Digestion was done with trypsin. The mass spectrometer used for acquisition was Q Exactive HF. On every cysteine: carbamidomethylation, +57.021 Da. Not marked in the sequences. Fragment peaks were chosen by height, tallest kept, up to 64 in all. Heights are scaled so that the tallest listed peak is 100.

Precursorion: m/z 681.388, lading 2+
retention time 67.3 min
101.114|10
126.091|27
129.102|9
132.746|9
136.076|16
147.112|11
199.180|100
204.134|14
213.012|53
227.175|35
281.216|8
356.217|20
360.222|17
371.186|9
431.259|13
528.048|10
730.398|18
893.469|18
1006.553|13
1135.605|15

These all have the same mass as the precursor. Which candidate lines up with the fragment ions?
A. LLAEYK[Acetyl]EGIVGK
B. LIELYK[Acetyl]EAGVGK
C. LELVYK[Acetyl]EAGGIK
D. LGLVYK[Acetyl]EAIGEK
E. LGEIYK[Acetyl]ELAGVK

Best fit: B
Per candidate, the matched b and y ions number 4 for A, 10 for B, 3 for C, 1 for D and 1 for E.

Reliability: secure, 99%
Fragment matches:
126.091	imm K(ac)-NH3
129.102	y1-H2O
136.076	imm Y
147.112	y1
199.180	a2
204.134	y2
227.175	b2
356.217	b3
360.222	y4
431.259	y5
730.398	y7
893.469	y8
1006.553	y9
1135.605	y10